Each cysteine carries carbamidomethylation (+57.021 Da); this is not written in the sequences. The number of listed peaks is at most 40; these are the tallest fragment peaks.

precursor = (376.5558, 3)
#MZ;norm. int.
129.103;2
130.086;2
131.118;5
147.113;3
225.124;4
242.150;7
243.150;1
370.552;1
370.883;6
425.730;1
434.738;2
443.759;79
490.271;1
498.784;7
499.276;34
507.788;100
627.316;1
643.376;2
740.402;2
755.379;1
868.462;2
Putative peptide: IQSRPAQSIK
Confidence: 99%
Formula: C48H86N16O15; Precursor error: -0.3 ppm; Share of listed intensity explained: 96%
Annotated peaks:
507.788 → y9(2+)
443.759 → y8(2+)
499.276 → y9-17(2+)
498.784 → y9-18(2+)
242.150 → b2
370.883 → prec-17(3+)
225.124 → b2-17
147.113 → y1
868.462 → b8
434.738 → b8(2+)
129.103 → y1-18
643.376 → y6
130.086 → y1-17
370.552 → prec-18(3+)
425.730 → b8-18(2+)

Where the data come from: Sample details: run type: standard. Fragmentation type: HCD. Sample: chemically synthesised peptides.